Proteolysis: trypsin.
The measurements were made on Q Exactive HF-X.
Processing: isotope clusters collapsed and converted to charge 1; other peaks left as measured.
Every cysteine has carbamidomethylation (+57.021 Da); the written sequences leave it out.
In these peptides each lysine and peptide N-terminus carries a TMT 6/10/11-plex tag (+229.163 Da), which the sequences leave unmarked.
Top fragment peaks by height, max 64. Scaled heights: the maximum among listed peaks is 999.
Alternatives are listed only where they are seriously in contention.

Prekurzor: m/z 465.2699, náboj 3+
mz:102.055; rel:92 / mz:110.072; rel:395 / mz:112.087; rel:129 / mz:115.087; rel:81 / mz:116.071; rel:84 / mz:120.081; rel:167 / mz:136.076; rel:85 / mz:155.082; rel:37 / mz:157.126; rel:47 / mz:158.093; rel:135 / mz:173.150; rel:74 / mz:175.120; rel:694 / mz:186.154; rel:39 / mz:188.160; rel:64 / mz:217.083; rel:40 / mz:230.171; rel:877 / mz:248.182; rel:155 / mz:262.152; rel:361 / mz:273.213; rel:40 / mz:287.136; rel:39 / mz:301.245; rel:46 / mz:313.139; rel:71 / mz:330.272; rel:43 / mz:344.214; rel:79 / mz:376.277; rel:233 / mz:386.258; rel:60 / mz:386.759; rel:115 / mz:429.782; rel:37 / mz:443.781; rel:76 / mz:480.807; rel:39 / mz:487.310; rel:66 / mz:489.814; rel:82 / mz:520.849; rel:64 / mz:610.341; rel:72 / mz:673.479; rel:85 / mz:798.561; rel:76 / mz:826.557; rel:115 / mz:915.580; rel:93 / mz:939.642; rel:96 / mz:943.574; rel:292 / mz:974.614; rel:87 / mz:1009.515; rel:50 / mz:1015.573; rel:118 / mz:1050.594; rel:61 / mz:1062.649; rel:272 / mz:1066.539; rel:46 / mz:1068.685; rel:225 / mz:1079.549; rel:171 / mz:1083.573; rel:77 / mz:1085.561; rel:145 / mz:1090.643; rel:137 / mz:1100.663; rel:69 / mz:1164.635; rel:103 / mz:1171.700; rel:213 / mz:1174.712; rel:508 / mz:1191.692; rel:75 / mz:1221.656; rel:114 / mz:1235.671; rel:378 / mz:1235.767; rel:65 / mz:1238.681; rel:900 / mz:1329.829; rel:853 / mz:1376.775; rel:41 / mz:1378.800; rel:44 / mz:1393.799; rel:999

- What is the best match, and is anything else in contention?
  - NAKNGFER | almost certain, 99%

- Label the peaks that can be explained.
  {"imm E": 102.055, "imm R-NH3": 112.087, "imm F": 120.081, "y1-NH3": 158.093, "y1": 175.120, "cleaved tag": 230.171, "y2-NH3": 287.136, "b1": 344.214, "b3++": 386.759, "b4++": 443.781, "a5": 915.580, "b5": 943.574, "y7": 1050.594, "a6": 1062.649, "b6": 1090.643, "prec": 1393.799}

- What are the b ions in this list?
  b1, b3, b4, b5 and b6.

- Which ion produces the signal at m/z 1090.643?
  m/z 1090.643 = b6; the first 6 residues (NAKNGF), charge 1+.

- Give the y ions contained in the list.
  y1 and y7.